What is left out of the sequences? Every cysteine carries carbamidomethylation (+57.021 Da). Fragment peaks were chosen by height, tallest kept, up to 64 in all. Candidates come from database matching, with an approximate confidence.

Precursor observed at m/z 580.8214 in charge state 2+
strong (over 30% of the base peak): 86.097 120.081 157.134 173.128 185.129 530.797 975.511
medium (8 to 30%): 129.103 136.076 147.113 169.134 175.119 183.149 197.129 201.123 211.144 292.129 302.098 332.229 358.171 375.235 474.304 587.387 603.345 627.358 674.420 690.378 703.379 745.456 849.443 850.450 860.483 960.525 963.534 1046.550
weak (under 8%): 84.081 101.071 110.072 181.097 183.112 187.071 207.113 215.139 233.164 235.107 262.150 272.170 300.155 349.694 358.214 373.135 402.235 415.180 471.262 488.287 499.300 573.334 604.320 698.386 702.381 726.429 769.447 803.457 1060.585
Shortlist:
  IADDASLVLSR via the M+1 peak - good
Mods: none
Formula: C49H86N14O18
Theoretical neutral mass: 1158.6245 Da
Intensity explained: 42%
Identified fragments: 175.119 y1 | 262.150 y2 | 375.235 y3 | 474.304 y4 | 587.387 y5 | 674.420 y6 | 745.456 y7 | 860.483 y8 | 975.511 y9 | 1046.550 y10 | 185.129 b2 | 300.155 b3 | 415.180 b4 | 157.134 a2 | 187.071 int(AD) | 302.098 int(ADD) | 373.135 int(ADDA) | 86.097 L/I immonium
Probable second peptide in the scan: TVSFVQLNPR [z=2] - 201.123 b2 | 272.170 y2 | 499.300 y4 | 627.358 y5 | 726.429 y6 | 960.525 y8

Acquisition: Material from Psylliodes chrysocephalus was analysed. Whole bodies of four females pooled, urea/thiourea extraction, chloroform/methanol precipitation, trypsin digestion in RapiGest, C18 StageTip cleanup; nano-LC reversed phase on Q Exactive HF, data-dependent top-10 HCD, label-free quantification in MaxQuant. Sample conditions: material: whole body, adult females (pool of 4). For digestion, trypsin was used. Peptide fragmentation: HCD.